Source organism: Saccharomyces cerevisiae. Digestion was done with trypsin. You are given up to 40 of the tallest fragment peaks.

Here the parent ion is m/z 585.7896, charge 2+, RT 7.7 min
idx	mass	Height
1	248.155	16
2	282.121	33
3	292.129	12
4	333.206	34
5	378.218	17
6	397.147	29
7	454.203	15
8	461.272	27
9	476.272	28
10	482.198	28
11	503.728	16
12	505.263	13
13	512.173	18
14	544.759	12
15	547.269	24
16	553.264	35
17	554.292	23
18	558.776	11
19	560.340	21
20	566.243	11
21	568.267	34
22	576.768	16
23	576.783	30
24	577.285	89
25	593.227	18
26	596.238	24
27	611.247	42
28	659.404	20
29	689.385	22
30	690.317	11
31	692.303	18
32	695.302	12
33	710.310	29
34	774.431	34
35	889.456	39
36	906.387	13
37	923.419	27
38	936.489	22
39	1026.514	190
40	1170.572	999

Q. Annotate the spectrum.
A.
mz,ion
461.272,y4
560.340,y5
659.404,y6
774.431,y7
889.456,y8
1026.514,y9
282.121,b3
397.147,b4
512.173,b5
611.247,b6
710.310,b7
593.227,b6-H2O
692.303,b7-H2O
454.203,b9-H2O(2+)
503.728,b10-H2O(2+)
576.783,parent-H2O(2+)
577.285,parent-NH3(2+)
1170.572,parent

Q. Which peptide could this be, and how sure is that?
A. GSHDDVVQSVK (99%)